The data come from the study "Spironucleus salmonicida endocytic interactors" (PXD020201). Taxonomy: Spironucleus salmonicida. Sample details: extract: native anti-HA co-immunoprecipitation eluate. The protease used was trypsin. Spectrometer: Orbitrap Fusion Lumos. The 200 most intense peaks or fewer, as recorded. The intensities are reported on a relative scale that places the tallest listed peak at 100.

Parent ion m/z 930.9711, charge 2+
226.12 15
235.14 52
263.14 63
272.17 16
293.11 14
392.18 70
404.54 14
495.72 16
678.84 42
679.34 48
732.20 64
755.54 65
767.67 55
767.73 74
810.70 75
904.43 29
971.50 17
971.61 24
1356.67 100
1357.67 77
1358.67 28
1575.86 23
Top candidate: VYELPQNIVQAENDTK, high
PTMs: none | Elemental formula: C81H129N21O29 | Calculated mass: 1859.9265 Da | Precursor mass error: +0.6 ppm | Bond coverage: 4 of 15 | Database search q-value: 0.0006 | Protein match: V-type proton ATPase subunit a (SS50377_16760, V6LGS4) | Measured neutral mass: 1859.928 Da
Explained peaks: internal PQ (226.12), a2 (235.14), b2 (263.14), internal YE (293.11), b3 (392.18), y12 2+ (678.84), y12 2+ isotope (679.34), y8 (904.43), y12 (1356.67), y12 isotope (1357.67), y12 2nd isotope (1358.67)